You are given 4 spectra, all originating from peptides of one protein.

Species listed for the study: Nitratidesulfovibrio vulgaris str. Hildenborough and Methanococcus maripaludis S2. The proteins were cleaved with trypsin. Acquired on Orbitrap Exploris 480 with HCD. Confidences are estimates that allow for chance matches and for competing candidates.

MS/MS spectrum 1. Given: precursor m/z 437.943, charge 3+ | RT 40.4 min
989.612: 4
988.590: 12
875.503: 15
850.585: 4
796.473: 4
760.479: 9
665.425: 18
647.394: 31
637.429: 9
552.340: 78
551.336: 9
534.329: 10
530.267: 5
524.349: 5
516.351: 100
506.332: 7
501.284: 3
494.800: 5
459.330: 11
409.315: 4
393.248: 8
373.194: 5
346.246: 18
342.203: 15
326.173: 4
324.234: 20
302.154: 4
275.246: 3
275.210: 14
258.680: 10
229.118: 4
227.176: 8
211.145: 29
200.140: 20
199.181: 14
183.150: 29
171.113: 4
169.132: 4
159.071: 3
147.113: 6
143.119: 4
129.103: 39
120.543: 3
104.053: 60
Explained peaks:
147.113: y1
275.210: y2
346.246: y3
459.330: y4
516.351: y5
258.680: y5^2
647.394: y6
760.479: y7
875.503: y8
988.590: y9
494.800: y9^2
551.336: y10^2
211.145: b2
324.234: b3
552.340: b5
665.425: b6
796.473: b7
129.103: y1-H2O
534.329: b5-H2O
183.150: a2
524.349: a5
637.429: a6
143.119: GL-CO internal
171.113: GL internal
199.181: IL-CO internal
200.140: AK internal
227.176: IL internal
229.118: LD internal
302.154: LMG internal
342.203: LLD internal
373.194: MGLA internal
104.053: immonium M
ID: PILLDLMGLAKK
Chance of being right: 99%

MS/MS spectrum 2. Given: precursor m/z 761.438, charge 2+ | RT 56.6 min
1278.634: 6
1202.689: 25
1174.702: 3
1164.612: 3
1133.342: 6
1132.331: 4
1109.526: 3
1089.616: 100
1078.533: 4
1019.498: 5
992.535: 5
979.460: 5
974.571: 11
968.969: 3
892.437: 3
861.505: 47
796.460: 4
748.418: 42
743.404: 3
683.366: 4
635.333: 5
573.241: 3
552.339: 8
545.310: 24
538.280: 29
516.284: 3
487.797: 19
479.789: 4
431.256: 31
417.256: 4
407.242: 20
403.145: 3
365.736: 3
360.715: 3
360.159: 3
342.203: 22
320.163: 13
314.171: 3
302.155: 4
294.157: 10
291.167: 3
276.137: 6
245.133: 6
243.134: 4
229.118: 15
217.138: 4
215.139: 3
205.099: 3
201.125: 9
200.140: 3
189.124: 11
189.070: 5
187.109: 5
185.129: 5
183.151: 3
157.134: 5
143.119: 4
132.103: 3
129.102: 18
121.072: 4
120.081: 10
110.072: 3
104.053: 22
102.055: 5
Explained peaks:
132.103: y1
189.124: y2
320.163: y3
294.157: b3
407.242: b4
538.280: b5
635.333: b6
748.418: b7
861.505: b8
431.256: b8^2
487.797: b9^2
1089.616: b10
545.310: b10^2
1202.689: b11
302.155: y3-H2O
129.102: a2
1174.702: a11
189.070: MG internal
201.125: LD-CO internal
217.138: IM-CO internal
229.118: LD internal
245.133: IM internal
342.203: LLD internal
360.159: DLM internal
552.339: PILLD internal
104.053: immonium M
110.072: immonium H
ID: GVHIMPILLDLMGL
Chance of being right: 99%

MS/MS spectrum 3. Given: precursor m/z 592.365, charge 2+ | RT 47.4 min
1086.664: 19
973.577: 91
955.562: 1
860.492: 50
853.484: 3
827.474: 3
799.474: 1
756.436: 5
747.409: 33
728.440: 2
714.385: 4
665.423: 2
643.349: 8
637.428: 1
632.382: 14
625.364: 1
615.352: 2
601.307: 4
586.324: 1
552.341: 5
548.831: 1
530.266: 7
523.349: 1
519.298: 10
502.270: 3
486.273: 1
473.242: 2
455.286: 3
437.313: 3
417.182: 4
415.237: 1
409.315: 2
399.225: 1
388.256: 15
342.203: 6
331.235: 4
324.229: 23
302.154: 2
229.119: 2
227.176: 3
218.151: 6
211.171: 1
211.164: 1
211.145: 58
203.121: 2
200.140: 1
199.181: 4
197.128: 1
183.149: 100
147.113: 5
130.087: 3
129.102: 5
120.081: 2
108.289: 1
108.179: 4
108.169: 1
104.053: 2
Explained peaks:
147.113: y1
218.151: y2
331.235: y3
388.256: y4
519.298: y5
632.382: y6
747.409: y7
860.492: y8
973.577: y9
1086.664: y10
211.145: b2
324.229: b3
437.313: b4
552.341: b5
665.423: b6
853.484: b8
129.102: y1-H2O
130.087: y1-NH3
200.140: y2-H2O
502.270: y5-NH3
615.352: y6-NH3
955.562: y9-H2O
183.149: a2
409.315: a4
637.428: a6
199.181: IL-CO internal
227.176: IL internal
229.119: LD internal
302.154: LMG internal
342.203: LLD internal
415.237: LMGL internal
417.182: DLMG internal
455.286: ILLD internal
473.242: LDLM internal
104.053: immonium M
ID: PILLDLMGLAK
Chance of being right: 99%

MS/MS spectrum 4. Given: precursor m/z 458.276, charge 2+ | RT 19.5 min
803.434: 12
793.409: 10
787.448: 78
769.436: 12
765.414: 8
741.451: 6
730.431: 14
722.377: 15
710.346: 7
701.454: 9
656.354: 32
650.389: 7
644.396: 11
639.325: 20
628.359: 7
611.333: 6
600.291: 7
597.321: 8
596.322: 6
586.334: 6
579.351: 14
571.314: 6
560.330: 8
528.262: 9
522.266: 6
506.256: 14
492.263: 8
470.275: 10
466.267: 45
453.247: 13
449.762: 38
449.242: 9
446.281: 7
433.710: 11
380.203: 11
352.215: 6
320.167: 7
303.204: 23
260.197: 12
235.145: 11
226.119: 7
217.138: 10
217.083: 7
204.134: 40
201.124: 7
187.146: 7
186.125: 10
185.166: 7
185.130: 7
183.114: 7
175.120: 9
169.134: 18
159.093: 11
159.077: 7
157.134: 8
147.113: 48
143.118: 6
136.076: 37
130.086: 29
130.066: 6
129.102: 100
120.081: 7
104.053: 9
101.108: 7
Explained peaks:
147.113: y1
260.197: y2
446.281: y3
560.330: y4
730.431: y6
787.448: y7
186.125: b2
470.275: b5
656.354: b6
769.436: b7
129.102: y1-H2O
130.086: y1-NH3
226.119: b3-NH3
453.247: b5-NH3
639.325: b6-NH3
320.167: b6-NH3^2
101.108: a1
628.359: a6
449.762: parent-NH3^2
159.093: immonium W
ID: KGGLNWIK
Chance of being right: 99%

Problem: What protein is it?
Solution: 2,3-bisphosphoglycerate-independent phosphoglycerate mutase (apgM, Q6LXB3, Methanococcus maripaludis).

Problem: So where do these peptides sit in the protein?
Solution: KGGLNWIK (379-386), GVHIMPILLDLMGL (387-400), PILLDLMGLAK (392-402), PILLDLMGLAKK (392-403).

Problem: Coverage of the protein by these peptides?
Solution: Out of 406 residues, 25; that is 6%.